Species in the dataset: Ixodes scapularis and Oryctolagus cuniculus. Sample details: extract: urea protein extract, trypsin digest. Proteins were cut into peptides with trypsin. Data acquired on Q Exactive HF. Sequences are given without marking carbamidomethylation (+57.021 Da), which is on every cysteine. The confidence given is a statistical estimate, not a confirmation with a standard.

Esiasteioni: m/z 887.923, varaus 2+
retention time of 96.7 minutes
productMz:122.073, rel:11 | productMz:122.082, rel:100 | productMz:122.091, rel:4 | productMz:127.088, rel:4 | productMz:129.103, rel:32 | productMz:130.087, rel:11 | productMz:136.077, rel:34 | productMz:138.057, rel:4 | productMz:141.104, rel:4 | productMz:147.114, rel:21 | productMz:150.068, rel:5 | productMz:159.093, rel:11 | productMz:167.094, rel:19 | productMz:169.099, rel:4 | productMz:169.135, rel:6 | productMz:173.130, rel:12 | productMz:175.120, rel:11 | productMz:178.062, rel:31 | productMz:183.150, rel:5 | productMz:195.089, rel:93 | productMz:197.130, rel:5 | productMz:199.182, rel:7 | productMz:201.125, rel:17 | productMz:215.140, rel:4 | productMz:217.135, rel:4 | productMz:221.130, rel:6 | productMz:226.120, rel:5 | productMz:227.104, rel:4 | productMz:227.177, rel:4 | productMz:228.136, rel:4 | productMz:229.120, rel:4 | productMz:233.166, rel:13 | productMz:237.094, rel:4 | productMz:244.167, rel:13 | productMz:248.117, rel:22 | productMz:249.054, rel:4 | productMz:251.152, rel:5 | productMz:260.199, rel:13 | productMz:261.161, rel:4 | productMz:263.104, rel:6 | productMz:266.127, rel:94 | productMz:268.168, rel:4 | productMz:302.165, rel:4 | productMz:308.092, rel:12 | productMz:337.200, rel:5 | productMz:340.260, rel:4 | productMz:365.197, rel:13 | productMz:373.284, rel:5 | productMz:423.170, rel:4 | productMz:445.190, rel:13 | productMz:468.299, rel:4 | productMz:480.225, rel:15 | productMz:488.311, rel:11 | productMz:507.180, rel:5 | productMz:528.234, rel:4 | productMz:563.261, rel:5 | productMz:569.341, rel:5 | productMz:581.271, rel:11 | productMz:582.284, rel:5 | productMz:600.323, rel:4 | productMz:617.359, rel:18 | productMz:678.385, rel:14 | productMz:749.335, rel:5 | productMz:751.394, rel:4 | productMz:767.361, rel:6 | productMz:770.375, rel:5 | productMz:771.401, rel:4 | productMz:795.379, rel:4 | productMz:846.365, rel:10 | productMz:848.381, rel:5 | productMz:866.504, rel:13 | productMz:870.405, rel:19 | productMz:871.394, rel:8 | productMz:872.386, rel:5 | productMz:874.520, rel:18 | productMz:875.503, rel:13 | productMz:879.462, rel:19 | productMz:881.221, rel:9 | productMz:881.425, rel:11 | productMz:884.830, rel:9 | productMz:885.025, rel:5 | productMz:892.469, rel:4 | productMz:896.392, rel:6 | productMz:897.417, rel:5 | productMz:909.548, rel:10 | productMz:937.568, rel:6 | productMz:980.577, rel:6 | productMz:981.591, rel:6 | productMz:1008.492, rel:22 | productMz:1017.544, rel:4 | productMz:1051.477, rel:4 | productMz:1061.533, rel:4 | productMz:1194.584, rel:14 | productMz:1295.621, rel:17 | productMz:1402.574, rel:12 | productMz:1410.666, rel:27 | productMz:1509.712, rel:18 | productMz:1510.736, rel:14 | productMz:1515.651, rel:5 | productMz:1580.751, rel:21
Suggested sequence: GHAIDSWEFDEDLLK
Reliability: firm
Competing matches: none close
Mods: none | Formula: C80H115N19O27 | Monoisotopic mass: 1773.8210 Da | Cleavages seen: 10 of 14 | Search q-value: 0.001 | Protein match: Hemelipoglycoprotein, putative (IscW_ISCW021709, B7Q406) | Residues: 780-794 | Protein's organism: Ixodes scapularis | Specificity: one end was not made by the enzyme
Fragment assignments: y1 147.114 | y2 260.199 | y3 373.284 | y4 488.311 | y5 617.359 | y7 879.462 | y8 1008.492 | y9 1194.584 | y12 1509.712 | y13 1580.751 | b2 195.089 | b3 266.127 | b6 581.271 | b7 767.361 | b8 896.392 | b12 1402.574 | b13 1515.651 | y1-H2O 129.103 | y1-NH3 130.087 | y5-NH3 600.323 | b3-H2O 248.117 | b6-H2O 563.261 | b7-H2O 749.335 | a2 167.094 | FDED internal 507.180 | W immonium 159.093